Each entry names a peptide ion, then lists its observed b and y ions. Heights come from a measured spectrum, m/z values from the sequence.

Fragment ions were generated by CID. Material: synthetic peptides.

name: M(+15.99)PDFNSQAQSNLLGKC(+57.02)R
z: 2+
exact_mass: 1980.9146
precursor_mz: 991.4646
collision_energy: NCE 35
mz: [335.150, 360.122, 463.245, 474.258, 507.191, 520.266, 538.287, 621.234, 633.350, 637.835, 681.351, 708.266, 738.373, 746.434, 811.907, 824.393, 836.324, 860.477, 869.420, 904.409, 907.361, 917.947, 947.509, 1035.420, 1075.568, 1122.452, 1146.605, 1236.495, 1274.663, 1349.579, 1361.695, 1462.663, 1475.738, 1519.685, 1622.807, 1647.780, 1737.834, 1807.810, 1834.886]
intensity: [9, 2, 5, 4, 5, 35, 1, 3, 22, 1, 6, 2, 8, 11, 92, 1, 4, 34, 100, 2, 5, 6, 36, 7, 25, 1, 33, 3, 12, 4, 21, 6, 11, 1, 9, 2, 2, 1, 1]
ann: ["y2", "b3", "y3", "y8(2+)", "b4", "y4", "y9(2+)", "b5", "y5", "y11(2+)", "y12(2+)", "b6", "y13(2+)", "y6", "y14(2+)", "b15(2+)", "b7", "y7", "y15(2+)", "b16(2+)", "b8", "y16(2+)", "y8", "b9", "y9", "b10", "y10", "b11", "y11", "b12", "y12", "b13", "y13", "b14", "y14", "b15", "y15", "b16", "y16"]

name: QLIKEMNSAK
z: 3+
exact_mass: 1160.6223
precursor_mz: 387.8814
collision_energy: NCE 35
mz: [147.113, 153.095, 210.116, 218.150, 242.150, 242.168, 275.636, 305.182, 306.689, 340.158, 355.234, 372.210, 404.205, 419.225, 429.231, 460.747, 483.329, 508.266, 517.289, 550.265, 612.372, 679.308, 743.412, 807.403]
intensity: [14, 1, 2, 5, 18, 18, 5, 14, 1, 10, 9, 10, 100, 38, 4, 84, 1, 19, 12, 8, 1, 5, 1, 1]
ann: ["y1", "y3(2+)", "y4(2+)", "y2", "b2", "b4(2+)", "y5(2+)", "y3", "b5(2+)", "y6(2+)", "b3", "b6(2+)", "y7(2+)", "y4", "b7(2+)", "y8(2+)", "b4", "b9(2+)", "y9(2+)", "y5", "b5", "y6", "b6", "y7"]

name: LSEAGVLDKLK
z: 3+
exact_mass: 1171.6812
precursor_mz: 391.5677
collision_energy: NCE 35
mz: [147.113, 194.650, 201.123, 252.163, 260.197, 308.705, 330.166, 358.239, 386.750, 388.292, 401.203, 422.269, 457.253, 458.225, 486.790, 503.319, 513.795, 530.306, 557.293, 616.403, 670.377, 715.471, 772.493, 785.404, 843.530, 913.499]
intensity: [1, 1, 8, 1, 1, 5, 1, 1, 1, 1, 1, 11, 1, 1, 63, 5, 1, 100, 2, 4, 1, 1, 1, 1, 1, 1]
ann: ["y1", "y3(2+)", "b2", "y4(2+)", "y2", "y5(2+)", "b3", "y6(2+)", "y7(2+)", "y3", "b4", "y8(2+)", "b9(2+)", "b5", "y9(2+)", "y4", "b10(2+)", "y10(2+)", "b6", "y5", "b7", "y6", "y7", "b8", "y8", "b9"]

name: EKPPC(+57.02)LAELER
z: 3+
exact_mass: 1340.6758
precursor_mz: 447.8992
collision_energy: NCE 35
mz: [152.584, 175.119, 178.102, 209.126, 258.145, 273.648, 304.162, 306.644, 309.166, 355.198, 363.186, 365.708, 398.705, 417.246, 452.250, 463.226, 494.250, 519.768, 542.776, 546.288, 584.289, 606.824, 612.281, 617.325, 725.365, 730.409, 796.402, 925.445]
intensity: [1, 7, 1, 5, 2, 7, 16, 1, 16, 5, 5, 6, 4, 45, 1, 1, 2, 1, 14, 100, 2, 1, 1, 25, 1, 6, 2, 1]
ann: ["y2(2+)", "y1", "b3(2+)", "y3(2+)", "b2", "y4(2+)", "y2", "b5(2+)", "y5(2+)", "b3", "b6(2+)", "y6(2+)", "b7(2+)", "y3", "b4", "b8(2+)", "y8(2+)", "b9(2+)", "y9(2+)", "y4", "b10(2+)", "y10(2+)", "b5", "y5", "b6", "y6", "b7", "b8"]

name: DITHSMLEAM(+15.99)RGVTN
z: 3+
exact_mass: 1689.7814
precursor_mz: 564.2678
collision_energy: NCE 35
mz: [229.118, 234.108, 234.116, 330.166, 333.177, 343.152, 347.171, 382.690, 390.198, 399.694, 447.211, 464.216, 467.225, 499.734, 503.753, 546.299, 554.257, 569.273, 573.252, 612.789, 651.302, 681.319, 685.297, 693.335, 729.347, 731.842, 764.372, 779.871, 788.385, 798.381, 893.415, 927.424, 998.461, 1006.499, 1145.497, 1224.571]
intensity: [4, 13, 13, 1, 3, 1, 2, 3, 3, 2, 4, 4, 2, 7, 4, 23, 12, 1, 2, 3, 17, 8, 5, 6, 100, 30, 5, 66, 4, 4, 1, 3, 1, 1, 1, 1]
ann: ["b2", "y2", "b4(2+)", "b3", "y3", "b6(2+)", "y6(2+)", "y7(2+)", "y4", "b7(2+)", "y8(2+)", "b8(2+)", "b4", "b9(2+)", "y9(2+)", "y5", "b5", "y10(2+)", "b10(2+)", "y11(2+)", "b11(2+)", "y12(2+)", "b6", "y6", "b13(2+)", "y13(2+)", "y7", "b14(2+)", "y14(2+)", "b7", "y8", "b8", "b9", "y9", "b10", "y11"]

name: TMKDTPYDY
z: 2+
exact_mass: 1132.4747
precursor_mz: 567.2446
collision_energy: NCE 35
mz: [182.081, 233.095, 289.136, 297.108, 361.190, 419.194, 451.201, 460.171, 476.708, 516.721, 557.224, 577.265, 658.272, 674.318, 773.299, 837.381, 901.394, 952.408, 1032.434]
intensity: [24, 17, 1, 39, 3, 3, 1, 5, 100, 2, 66, 41, 5, 3, 4, 53, 63, 84, 2]
ann: ["y1", "b2", "b5(2+)", "y2", "b3", "b7(2+)", "y7(2+)", "y3", "b8(2+)", "y8(2+)", "y4", "b5", "y5", "b6", "y6", "b7", "y7", "b8", "y8"]

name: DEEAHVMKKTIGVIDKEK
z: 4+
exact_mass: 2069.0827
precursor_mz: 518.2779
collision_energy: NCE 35
mz: [147.113, 202.629, 211.459, 244.481, 245.077, 260.142, 263.489, 276.155, 291.611, 301.183, 314.145, 316.684, 341.146, 366.219, 374.119, 377.564, 390.525, 394.729, 404.250, 420.262, 428.220, 445.157, 447.227, 451.271, 470.713, 496.965, 501.795, 519.277, 534.761, 542.652, 556.287, 582.215, 585.285, 598.985, 609.345, 629.890, 632.361, 641.827, 642.000, 652.359, 670.337, 681.284, 695.410, 719.872, 731.430, 744.945, 776.414, 788.451, 812.324, 813.474, 833.927, 901.535, 913.514, 940.419, 962.496, 1002.583, 1068.514, 1130.678, 1169.562, 1282.646, 1389.813]
intensity: [1, 3, 2, 6, 38, 6, 1, 8, 1, 1, 1, 21, 3, 5, 9, 7, 6, 9, 23, 6, 6, 7, 11, 11, 11, 29, 42, 1, 8, 36, 12, 12, 11, 35, 100, 14, 39, 20, 20, 20, 16, 8, 16, 49, 6, 15, 9, 15, 4, 2, 7, 3, 1, 3, 1, 3, 1, 1, 1, 1, 1]
ann: ["y1", "y3(2+)", "y5(3+)", "y6(3+)", "b2", "y4(2+)", "y7(3+)", "y2", "b5(2+)", "y8(3+)", "b8(3+)", "y5(2+)", "b6(2+)", "y6(2+)", "b3", "y10(3+)", "b10(3+)", "y7(2+)", "y3", "y11(3+)", "b11(3+)", "b4", "b12(3+)", "y8(2+)", "b8(2+)", "y13(3+)", "y9(2+)", "y4", "b9(2+)", "y14(3+)", "b15(3+)", "b5", "b10(2+)", "b16(3+)", "y16(3+)", "y11(2+)", "y5", "b11(2+)", "b17(3+)", "y17(3+)", "b12(2+)", "b6", "y12(2+)", "b13(2+)", "y6", "y13(2+)", "b14(2+)", "y7", "b7", "y14(2+)", "b15(2+)", "y8", "y16(2+)", "b8", "b17(2+)", "y9", "b9", "y10", "b10", "b11", "y12"]

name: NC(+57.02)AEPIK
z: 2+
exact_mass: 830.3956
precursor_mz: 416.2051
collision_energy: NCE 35
mz: [147.113, 260.197, 275.081, 346.118, 357.250, 359.184, 475.161, 486.292, 557.329, 572.213, 685.297, 717.360]
intensity: [13, 3, 54, 11, 27, 31, 18, 18, 100, 6, 13, 5]
ann: ["y1", "y2", "b2", "b3", "y3", "y6(2+)", "b4", "y4", "y5", "b5", "b6", "y6"]

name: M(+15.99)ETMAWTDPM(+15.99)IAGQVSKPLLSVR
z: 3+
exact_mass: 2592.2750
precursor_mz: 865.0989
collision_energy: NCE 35
mz: [274.187, 277.085, 294.197, 361.219, 378.133, 450.287, 474.303, 509.173, 580.211, 587.388, 592.362, 684.422, 684.440, 757.940, 766.290, 806.466, 867.338, 899.567, 914.503, 955.428, 982.365, 998.636, 1007.543, 1043.062, 1060.497, 1079.417, 1108.582, 1126.694, 1159.106, 1183.716, 1210.089, 1223.627, 1254.753, 1339.537, 1367.837, 1410.574, 1467.595, 1514.872, 1595.654, 1611.925, 1694.722, 1726.952]
intensity: [1, 3, 1, 3, 3, 2, 5, 6, 12, 3, 7, 12, 12, 10, 28, 77, 1, 10, 100, 6, 8, 9, 93, 30, 5, 1, 20, 9, 28, 8, 6, 13, 2, 3, 3, 2, 1, 1, 1, 1, 1, 1]
ann: ["y2", "b2", "y5(2+)", "y3", "b3", "y8(2+)", "y4", "b4", "b5", "y5", "y11(2+)", "y13(2+)", "y6", "y14(2+)", "b6", "y15(2+)", "b7", "y8", "y17(2+)", "b17(2+)", "b8", "y9", "y18(2+)", "y19(2+)", "b19(2+)", "b9", "y20(2+)", "y10", "y21(2+)", "y11", "b22(2+)", "y22(2+)", "y12", "b11", "y13", "b12", "b13", "y14", "b14", "y15", "b15", "y16"]

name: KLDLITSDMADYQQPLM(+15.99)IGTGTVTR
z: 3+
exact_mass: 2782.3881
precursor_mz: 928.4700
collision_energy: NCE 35
mz: [276.167, 292.194, 346.190, 357.213, 375.235, 386.234, 470.297, 476.250, 476.283, 509.268, 533.304, 544.786, 581.318, 583.381, 602.300, 634.352, 645.348, 683.832, 684.429, 691.373, 709.377, 747.861, 771.461, 790.909, 804.457, 811.890, 848.422, 860.417, 883.941, 886.488, 916.959, 949.461, 951.493, 990.476, 1006.974, 1017.529, 1047.018, 1050.490, 1064.577, 1075.529, 1088.566, 1101.014, 1126.053, 1154.564, 1157.556, 1161.630, 1203.593, 1254.622, 1271.612, 1289.688, 1305.146, 1366.656, 1417.747, 1494.714, 1580.810, 1622.773, 1695.837, 1719.826, 1832.910]
intensity: [2, 1, 1, 1, 3, 1, 3, 5, 5, 1, 14, 1, 58, 14, 2, 12, 17, 8, 10, 62, 10, 16, 4, 7, 34, 57, 7, 5, 6, 9, 9, 2, 17, 18, 2, 7, 35, 4, 5, 9, 11, 12, 6, 5, 3, 100, 19, 10, 3, 15, 6, 13, 3, 14, 1, 22, 1, 1, 1]
ann: ["y2", "b5(2+)", "y7(2+)", "b3", "y3", "b7(2+)", "b4", "y9(2+)", "y4", "b9(2+)", "y5", "b10(2+)", "y11(2+)", "b5", "b11(2+)", "y6", "y12(2+)", "b12(2+)", "b6", "y7", "y13(2+)", "b13(2+)", "b7", "y14(2+)", "y8", "b14(2+)", "y15(2+)", "b15(2+)", "y16(2+)", "b8", "b16(2+)", "y17(2+)", "y9", "b17(2+)", "y18(2+)", "b9", "b18(2+)", "y19(2+)", "y10", "b19(2+)", "b10", "y20(2+)", "b20(2+)", "b21(2+)", "y21(2+)", "y11", "b11", "b23(2+)", "y23(2+)", "y12", "b24(2+)", "b12", "y13", "b13", "y14", "b14", "y15", "b15", "b16"]

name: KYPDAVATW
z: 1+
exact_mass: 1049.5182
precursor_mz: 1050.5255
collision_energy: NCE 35
mz: [292.166, 306.145, 377.182, 389.218, 476.250, 504.245, 547.287, 575.282, 662.314, 674.351, 745.388, 759.367, 846.436, 922.430]
intensity: [1, 1, 1, 1, 2, 27, 4, 10, 1, 47, 60, 94, 100, 40]
ann: ["b2", "y2", "y3", "b3", "y4", "b4", "y5", "b5", "y6", "b6", "b7", "y7", "b8", "y8"]

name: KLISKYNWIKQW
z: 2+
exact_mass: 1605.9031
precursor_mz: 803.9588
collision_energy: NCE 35
mz: [242.186, 333.156, 355.270, 367.234, 424.255, 442.302, 461.251, 517.295, 519.264, 570.397, 573.837, 574.335, 583.311, 626.827, 637.885, 683.369, 701.914, 733.461, 739.911, 760.414, 847.504, 874.457, 1033.583, 1037.520, 1146.667, 1165.615, 1252.647, 1274.762, 1365.731, 1402.821, 1478.815]
intensity: [2, 14, 8, 1, 4, 5, 26, 1, 1, 16, 3, 13, 2, 2, 30, 19, 100, 11, 31, 10, 11, 9, 25, 19, 79, 8, 21, 62, 12, 1, 3]
ann: ["b2", "y2", "b3", "b6(2+)", "b7(2+)", "b4", "y3", "b8(2+)", "y7(2+)", "b5", "b9(2+)", "y4", "y8(2+)", "y9(2+)", "b10(2+)", "y10(2+)", "b11(2+)", "b6", "y11(2+)", "y5", "b7", "y6", "b8", "y7", "b9", "y8", "y9", "b10", "y10", "b11", "y11"]

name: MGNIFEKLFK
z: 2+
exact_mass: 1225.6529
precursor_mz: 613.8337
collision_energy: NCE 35
mz: [189.069, 294.181, 303.112, 406.239, 407.265, 410.705, 416.196, 462.781, 467.247, 519.803, 535.360, 540.781, 548.313, 563.265, 664.403, 692.307, 811.471, 820.402, 924.555, 933.486, 1038.598, 1080.555, 1095.620]
intensity: [1, 11, 31, 2, 11, 1, 9, 4, 2, 22, 23, 2, 41, 5, 22, 8, 100, 5, 19, 20, 5, 29, 11]
ann: ["b2", "y2", "b3", "y6(2+)", "y3", "b7(2+)", "b4", "y7(2+)", "b8(2+)", "y8(2+)", "y4", "b9(2+)", "y9(2+)", "b5", "y5", "b6", "y6", "b7", "y7", "b8", "y8", "b9", "y9"]